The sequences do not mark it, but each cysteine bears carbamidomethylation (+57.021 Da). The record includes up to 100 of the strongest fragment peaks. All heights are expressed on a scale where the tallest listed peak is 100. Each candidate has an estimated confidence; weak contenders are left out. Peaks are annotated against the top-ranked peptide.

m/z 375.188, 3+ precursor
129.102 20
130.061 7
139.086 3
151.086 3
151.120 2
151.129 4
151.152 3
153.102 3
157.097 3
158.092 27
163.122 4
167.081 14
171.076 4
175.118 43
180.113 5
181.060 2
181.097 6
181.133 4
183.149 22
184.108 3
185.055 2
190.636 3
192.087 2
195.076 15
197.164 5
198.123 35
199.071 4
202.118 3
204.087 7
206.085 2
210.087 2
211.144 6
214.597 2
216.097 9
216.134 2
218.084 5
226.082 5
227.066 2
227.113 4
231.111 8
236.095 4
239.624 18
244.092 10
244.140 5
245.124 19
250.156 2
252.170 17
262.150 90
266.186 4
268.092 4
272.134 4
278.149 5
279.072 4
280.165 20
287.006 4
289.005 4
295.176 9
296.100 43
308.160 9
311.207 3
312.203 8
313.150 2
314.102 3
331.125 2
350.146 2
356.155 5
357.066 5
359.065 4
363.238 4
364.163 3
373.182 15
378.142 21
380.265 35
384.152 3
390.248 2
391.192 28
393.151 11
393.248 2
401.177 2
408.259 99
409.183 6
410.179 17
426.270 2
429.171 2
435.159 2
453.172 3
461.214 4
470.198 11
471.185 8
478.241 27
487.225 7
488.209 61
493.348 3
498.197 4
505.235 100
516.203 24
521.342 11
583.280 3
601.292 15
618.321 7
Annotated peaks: 158.092 (y1-NH3), 175.118 (y1), 183.149 (int. PI-CO), 198.123 (b2-H3PO4), 211.144 (int. PI), 216.097 (int. NE-CO), 226.082 (int. NE-H2O), 244.092 (int. NE), 244.140 (y2-H2O), 245.124 (y2-NH3), 262.150 (y2), 279.072 (b2-NH3), 295.176 (b3-H3PO4), 296.100 (b2), 331.125 (int. NES), 373.182 (y3-H2O), 378.142 (int. S(ph)PI), 391.192 (y3), 393.151 (b3), 408.259 (b4-H3PO4), 487.225 (y4-H2O), 505.235 (y4), 521.342 (b5-H3PO4), 618.321 (y5)
Call: KS(ph)PIINESR, firm
Chemical formula: C44H79N14O18P
Explained intensity: 54%
Backbone bonds with an ion: 7 of 8
Neutral mass: 1122.542 Da

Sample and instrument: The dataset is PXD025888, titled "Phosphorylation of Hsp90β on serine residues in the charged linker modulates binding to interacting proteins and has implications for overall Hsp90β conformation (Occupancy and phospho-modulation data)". The sample was prepared from Homo sapiens. What were the spectra measured on? Orbitrap Fusion.